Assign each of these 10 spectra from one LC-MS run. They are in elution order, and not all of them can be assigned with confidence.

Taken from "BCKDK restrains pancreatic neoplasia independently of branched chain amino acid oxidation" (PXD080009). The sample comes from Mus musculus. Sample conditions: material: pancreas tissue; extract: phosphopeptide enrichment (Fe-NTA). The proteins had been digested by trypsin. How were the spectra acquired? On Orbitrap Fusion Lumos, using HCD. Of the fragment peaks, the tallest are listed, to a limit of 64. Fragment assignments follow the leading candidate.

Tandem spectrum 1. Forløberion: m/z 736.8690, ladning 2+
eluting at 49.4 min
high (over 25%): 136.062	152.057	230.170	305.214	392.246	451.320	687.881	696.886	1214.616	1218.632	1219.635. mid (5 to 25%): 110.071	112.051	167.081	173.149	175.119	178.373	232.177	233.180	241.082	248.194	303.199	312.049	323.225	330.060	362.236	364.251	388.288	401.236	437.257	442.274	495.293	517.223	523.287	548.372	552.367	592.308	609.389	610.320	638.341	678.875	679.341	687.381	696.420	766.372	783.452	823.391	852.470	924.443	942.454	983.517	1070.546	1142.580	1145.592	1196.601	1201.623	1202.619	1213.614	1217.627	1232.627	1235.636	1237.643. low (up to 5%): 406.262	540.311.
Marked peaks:
451.320 y1 +K[+304.2071]
552.367 y2 +T
609.389 y3 +G
696.420 y4 +S
783.452 y5 +S
392.246 b1 +[+304.2071]-S
523.287 b2 +M
852.470 y6-H3PO4
983.517 y7-H3PO4
592.308 b3-H3PO4
679.341 b4-H3PO4
766.372 b5-H3PO4
823.391 b6-H3PO4
924.443 b7-H3PO4
364.251 a1
495.293 a2
687.881 parent-H3PO4++
305.214 cleaved tag
Possible identities:
1. [+304.2071]-SMS[+79.9663]SSGTK[+304.2071], probability 60%
2. [+304.2071]-SMSS[+79.9663]SGTK[+304.2071], probability 35%
Protein match: Eukaryotic translation initiation factor 2-alpha kinase 3 (Eif2ak3, Q9Z2B5)
Protein positions: 1092-1099
Taxon: Mus musculus

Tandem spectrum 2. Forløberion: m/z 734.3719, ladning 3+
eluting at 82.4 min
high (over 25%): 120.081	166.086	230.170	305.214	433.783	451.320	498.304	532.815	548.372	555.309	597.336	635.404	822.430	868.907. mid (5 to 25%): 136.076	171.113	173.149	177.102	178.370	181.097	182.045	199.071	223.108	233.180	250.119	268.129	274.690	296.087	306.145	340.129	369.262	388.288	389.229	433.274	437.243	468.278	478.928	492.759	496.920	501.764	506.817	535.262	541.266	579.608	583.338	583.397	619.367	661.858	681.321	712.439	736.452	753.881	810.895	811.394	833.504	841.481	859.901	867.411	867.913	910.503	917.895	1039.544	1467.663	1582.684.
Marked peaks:
451.320 y1 +K[+304.2071]
548.372 y2 +P
274.690 y2++
635.404 y3 +S
736.452 y4 +T
833.504 y5 +P
867.411 y13++
468.278 b1 +[+304.2071]-Y
555.309 b2 +S
822.430 b5-H3PO4
136.076 immonium Y
305.214 cleaved tag
867.913 y13++ M+1
Possible identities:
1. [+304.2071]-YSPTS[+79.9663]PTYSPTSPK[+304.2071], probability 70%
2. [+304.2071]-YSPTSPTYS[+79.9663]PTSPK[+304.2071], probability 10%
3. [+304.2071]-YSPT[+79.9663]SPTYSPTSPK[+304.2071], probability 10%
Protein match: DNA-directed RNA polymerase II subunit RPB1 (Polr2a, P08775)
Taxon: Mus musculus

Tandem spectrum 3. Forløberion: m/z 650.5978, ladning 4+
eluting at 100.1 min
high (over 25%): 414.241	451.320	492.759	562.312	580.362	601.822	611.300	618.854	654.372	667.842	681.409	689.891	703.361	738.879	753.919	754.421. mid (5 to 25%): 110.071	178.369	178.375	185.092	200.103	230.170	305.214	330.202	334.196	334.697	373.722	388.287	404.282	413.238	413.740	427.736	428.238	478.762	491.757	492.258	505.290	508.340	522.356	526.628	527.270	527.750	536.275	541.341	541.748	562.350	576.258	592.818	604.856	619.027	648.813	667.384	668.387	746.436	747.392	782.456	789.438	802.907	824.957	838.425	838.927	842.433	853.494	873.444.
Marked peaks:
451.320 y1 +K[+304.2071]
580.362 y2 +E
681.409 y3 +T
782.456 y4 +T
853.494 y5 +A
562.312 y8++ +QAA
689.891 y11++ +LAA
562.350 b3 +[+304.2071]-GIS
842.433 b5 +LS[+79.9663]
611.300 b8++ +HQN
667.842 b9++ +L
703.361 b10++ +A
738.879 b11++ +A
802.907 b12++ +Q
838.425 b13++ +A
505.290 b7-H3PO4++
618.854 b9-H3PO4++
654.372 b10-H3PO4++
753.919 b12-H3PO4++
789.438 b13-H3PO4++
824.957 b14-H3PO4++
200.103 AQ internal
110.071 immonium H
305.214 cleaved tag
754.421 b12-H3PO4++ M+1
838.927 b13++ M+1
Possible identities:
1. [+304.2071]-GISLS[+79.9663]HQNLAAQAAATTEK[+304.2071], probability 60%
2. [+304.2071]-GIS[+79.9663]LSHQNLAAQAAATTEK[+304.2071], probability 35%
Protein match: Capping protein inhibiting regulator of actin like (Cracdl, F7B0R9)
Protein positions: 597-615
Taxon: Mus musculus

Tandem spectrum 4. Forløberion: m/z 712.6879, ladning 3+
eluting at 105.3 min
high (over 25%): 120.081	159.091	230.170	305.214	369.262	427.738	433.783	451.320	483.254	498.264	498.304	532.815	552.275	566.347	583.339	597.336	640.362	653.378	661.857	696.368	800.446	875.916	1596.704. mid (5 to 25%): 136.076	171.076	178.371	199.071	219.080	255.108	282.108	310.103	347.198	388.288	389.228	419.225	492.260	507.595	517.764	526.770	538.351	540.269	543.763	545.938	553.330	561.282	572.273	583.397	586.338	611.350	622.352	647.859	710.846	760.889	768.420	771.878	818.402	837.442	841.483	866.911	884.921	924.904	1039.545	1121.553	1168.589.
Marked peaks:
451.320 y1 +K[+304.2071]
566.347 y2 +D
653.378 y3 +S
800.446 y4 +F
553.330 b2 +[+304.2071]-TF
640.362 b3 +S
768.420 b5 +AG
622.352 b3-H2O
837.442 b6-H3PO4
120.081 immonium F
305.214 cleaved tag
Possible identities:
1. [+304.2071]-TFSAGS[+79.9663]QSSVFSDK[+304.2071], probability 95%
Intensity explained: 28%
Protein match: Tyrosine-protein phosphatase non-receptor type 21 (Ptpn21, Q62136)
Protein positions: 668-681
Taxon: Mus musculus

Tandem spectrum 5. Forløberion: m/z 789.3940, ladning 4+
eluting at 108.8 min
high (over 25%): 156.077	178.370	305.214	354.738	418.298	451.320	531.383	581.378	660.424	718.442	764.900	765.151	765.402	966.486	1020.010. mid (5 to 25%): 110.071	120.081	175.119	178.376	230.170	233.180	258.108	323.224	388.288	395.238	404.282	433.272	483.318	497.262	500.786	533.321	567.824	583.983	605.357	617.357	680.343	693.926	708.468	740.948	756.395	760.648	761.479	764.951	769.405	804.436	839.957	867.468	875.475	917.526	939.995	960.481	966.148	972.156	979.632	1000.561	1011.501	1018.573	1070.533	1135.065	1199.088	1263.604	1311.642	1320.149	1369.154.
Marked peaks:
175.119 y1 +R
708.468 y3 +K[+304.2071]T
354.738 y3++
497.262 y9+++
418.298 b1 +[+304.2071]-L
531.383 b2 +L
660.424 b3 +E
917.526 b5 +EQ
1018.573 b6 +T
567.824 y7-H3PO4++
804.436 y11-H3PO4++
839.957 y12-H3PO4++
875.475 y13-H3PO4++
939.995 y14-H3PO4++
1020.010 y15-H3PO4++
1070.533 y16-H3PO4++
1199.088 y18-H3PO4++
1263.604 y19-H3PO4++
1320.149 y20-H3PO4++
1000.561 b6-H2O
764.900 parent-H3PO4++++
305.214 cleaved tag
765.151 parent-H3PO4++++ M+1
765.402 parent-H3PO4++++ M+2
Possible identities:
1. [+304.2071]-LLEEQTC[+57.0215]EAASETRS[+79.9663]IEDK[+304.2071]TR, probability 65%
2. [+304.2071]-LLEEQTC[+57.0215]EAAS[+79.9663]ETRSIEDK[+304.2071]TR, probability 25%
3. [+304.2071]-LLEEQTC[+57.0215]EAASET[+79.9663]RSIEDK[+304.2071]TR, probability 10%
Protein match: A-kinase anchor protein 8 (Akap8, Q9DBR0)
Protein positions: 620-640
Taxon: Mus musculus

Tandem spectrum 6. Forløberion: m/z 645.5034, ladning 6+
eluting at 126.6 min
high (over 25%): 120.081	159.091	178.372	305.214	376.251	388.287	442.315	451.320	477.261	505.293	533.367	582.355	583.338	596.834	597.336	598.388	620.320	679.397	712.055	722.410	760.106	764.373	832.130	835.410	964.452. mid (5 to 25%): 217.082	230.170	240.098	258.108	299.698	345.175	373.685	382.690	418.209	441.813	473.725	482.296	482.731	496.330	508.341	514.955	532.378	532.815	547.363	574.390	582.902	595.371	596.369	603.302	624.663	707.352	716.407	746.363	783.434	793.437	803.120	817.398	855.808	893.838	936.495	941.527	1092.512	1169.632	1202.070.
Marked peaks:
451.320 y1 +K[+304.2071]
442.315 y2++ +K[+304.2071]
582.355 y4++ +S[+79.9663]I
712.055 y12+++
376.251 b1 +[+304.2071]-A
505.293 b2 +E
620.320 b3 +D
707.352 b4 +S
764.373 b5 +G
835.410 b6 +A
964.452 b7 +E
1092.512 b8 +Q
533.367 y4-H3PO4++
582.902 y5-H3PO4++
746.363 b5-H2O
817.398 b6-H2O
240.098 GAE-H2O internal
258.108 GAE internal
159.091 immonium W
305.214 cleaved tag
Possible identities:
1. [+304.2071]-AEDSGAEQLASEIEPSREESWVS[+79.9663]IK[+304.2071]K[+304.2071], probability 95%
Intensity explained: 40%
Protein match: A-kinase anchor protein 12 (Akap12, Q9WTQ5)
Protein positions: 764-789
Taxon: Mus musculus

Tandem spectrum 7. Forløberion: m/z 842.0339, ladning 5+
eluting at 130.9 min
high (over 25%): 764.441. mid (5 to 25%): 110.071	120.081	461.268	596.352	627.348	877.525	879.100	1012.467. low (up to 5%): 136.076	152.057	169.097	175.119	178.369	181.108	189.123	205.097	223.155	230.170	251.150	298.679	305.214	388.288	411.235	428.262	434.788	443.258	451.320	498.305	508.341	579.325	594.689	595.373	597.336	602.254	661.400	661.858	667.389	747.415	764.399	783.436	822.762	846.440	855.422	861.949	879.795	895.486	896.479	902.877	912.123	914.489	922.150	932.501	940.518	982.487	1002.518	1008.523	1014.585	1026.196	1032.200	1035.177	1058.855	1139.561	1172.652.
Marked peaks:
175.119 y1 +R
428.262 y4 +PVG
596.352 y6 +PA
298.679 y6++
667.389 y7 +A
764.441 y8 +P
877.525 y9 +L
1014.585 y10 +H
1172.652 y12 +SA
1012.467 b6
855.422 b16+++
879.100 b17+++ +A
912.123 b18+++ +V
411.235 y4-NH3
579.325 y6-NH3
747.415 y8-NH3
461.268 b2-H3PO4
914.489 b6-H3PO4
940.518 b11-H3PO4++
169.097 PA internal
223.155 HL-CO internal
251.150 HL internal
110.071 immonium H
305.214 cleaved tag
Possible identities:
1. [+304.2071]-SS[+79.9663]PQLDPLRK[+304.2071]S[+79.9663]PTMEQAVQTASAHLPAPAPVGR, probability 60%
2. [+304.2071]-S[+79.9663]SPQLDPLRK[+304.2071]S[+79.9663]PTMEQAVQTASAHLPAPAPVGR, probability 20%
Protein match: Protein LSM14 homolog A (Lsm14a, Q8K2F8)
Protein positions: 182-214
Taxon: Mus musculus

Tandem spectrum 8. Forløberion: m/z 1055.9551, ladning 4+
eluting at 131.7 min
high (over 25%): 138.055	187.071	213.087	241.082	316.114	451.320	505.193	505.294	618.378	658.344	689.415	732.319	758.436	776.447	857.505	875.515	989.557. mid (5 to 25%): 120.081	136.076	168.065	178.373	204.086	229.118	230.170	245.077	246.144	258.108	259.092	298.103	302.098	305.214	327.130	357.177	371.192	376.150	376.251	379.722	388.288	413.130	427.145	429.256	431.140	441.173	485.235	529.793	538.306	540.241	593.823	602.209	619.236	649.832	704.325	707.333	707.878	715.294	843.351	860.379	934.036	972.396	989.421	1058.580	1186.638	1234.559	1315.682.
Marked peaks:
246.144 y2 +LN
1234.559 y10
376.251 b1 +[+304.2071]-A
505.294 b2 +E
618.378 b3 +L
689.415 b4 +A
776.447 b5 +S
875.515 b6 +V
989.557 b7 +N
229.118 y2-NH3
357.177 y3-H2O
485.235 y4-H2O
758.436 b5-H2O
857.505 b6-H2O
1058.580 b8-H3PO4
1186.638 b9-H3PO4
1315.682 b10-H3PO4
187.071 EG internal
213.087 PD internal
241.082 EE-H2O internal
245.077 ED internal
258.108 QE internal
259.092 EE internal
298.103 EGE-H2O internal
302.098 DEG internal
316.114 EGE internal
371.192 LQE internal
376.150 PDY internal
431.140 EDEG internal
505.193 PDYE internal
619.236 PDYEN internal
732.319 PDYENL internal
136.076 immonium Y
305.214 cleaved tag
Possible identities:
1. [+304.2071]-AELASVNS[+79.9663]QEVEDEGEEEGVDGEEAPDYENLQELN, probability 90%
Intensity explained: 67%
Protein match: Linker for activation of T-cells family member 1 (Lat, O54957)
Protein positions: 208-242
Taxon: Mus musculus

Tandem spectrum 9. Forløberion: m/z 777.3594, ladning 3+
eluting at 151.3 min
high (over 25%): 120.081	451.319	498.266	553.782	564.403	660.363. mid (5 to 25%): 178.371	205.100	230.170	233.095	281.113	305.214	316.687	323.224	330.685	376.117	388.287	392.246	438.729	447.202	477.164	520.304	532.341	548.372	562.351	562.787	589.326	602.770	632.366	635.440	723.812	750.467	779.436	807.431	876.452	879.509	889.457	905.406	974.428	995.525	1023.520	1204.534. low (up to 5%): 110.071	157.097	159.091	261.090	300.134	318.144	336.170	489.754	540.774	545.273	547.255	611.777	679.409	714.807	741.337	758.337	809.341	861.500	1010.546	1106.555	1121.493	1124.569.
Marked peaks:
451.319 y1 +K[+304.2071]
564.403 y2 +L
635.440 y3 +A
750.467 y4 +D
879.509 y5 +E
1010.546 y6 +M
392.246 b1 +[+304.2071]-S
520.304 b2 +Q
758.337 b4 +S[+79.9663]A
905.406 b5 +F
861.500 y5-H2O
589.326 b3-H3PO4
660.363 b4-H3PO4
807.431 b5-H3PO4
974.428 b6-H3PO4
1121.493 b7-H3PO4
205.100 TM-CO internal
233.095 TM internal
261.090 ME internal
376.117 MED internal
477.164 TMED internal
120.081 immonium F
305.214 cleaved tag
Possible identities:
1. [+304.2071]-SQS[+79.9663]AFS[+79.9663]FTMEDALK[+304.2071], probability 98%
Intensity explained: 55%
Protein match: Rab effector MyRIP (Myrip, Q8K3I4)
Protein positions: 294-307
Taxon: Mus musculus

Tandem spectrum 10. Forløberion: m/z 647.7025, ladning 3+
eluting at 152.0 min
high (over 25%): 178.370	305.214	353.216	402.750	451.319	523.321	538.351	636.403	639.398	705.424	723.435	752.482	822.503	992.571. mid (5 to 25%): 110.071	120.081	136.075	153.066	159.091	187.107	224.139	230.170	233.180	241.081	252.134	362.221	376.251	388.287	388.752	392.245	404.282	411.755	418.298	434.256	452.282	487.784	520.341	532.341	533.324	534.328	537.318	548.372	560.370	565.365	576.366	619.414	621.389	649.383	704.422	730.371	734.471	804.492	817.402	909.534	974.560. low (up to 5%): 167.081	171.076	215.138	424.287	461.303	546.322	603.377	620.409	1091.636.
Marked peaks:
451.319 y1 +K[+304.2071]
538.351 y2 +S
639.398 y3 +T
752.482 y4 +L
452.282 b1 +[+304.2071]-F
565.365 b2 +L
636.403 b3 +A
723.435 b4 +S
822.503 b5 +V
909.534 b6 +S
520.341 y2-H2O
621.389 y3-H2O
734.471 y4-H2O
705.424 b4-H2O
804.492 b5-H2O
992.571 b7-H3PO4
1091.636 b8-H3PO4
424.287 a1
187.107 SV internal
215.138 LT internal
120.081 immonium F
305.214 cleaved tag
Possible identities:
1. [+304.2071]-FLASVST[+79.9663]VLTSK[+304.2071], probability 45%
2. [+304.2071]-FIASVST[+79.9663]VLTSK[+304.2071], probability 45%
3. [+304.2071]-FLASVS[+79.9663]TVLTSK[+304.2071], probability 10%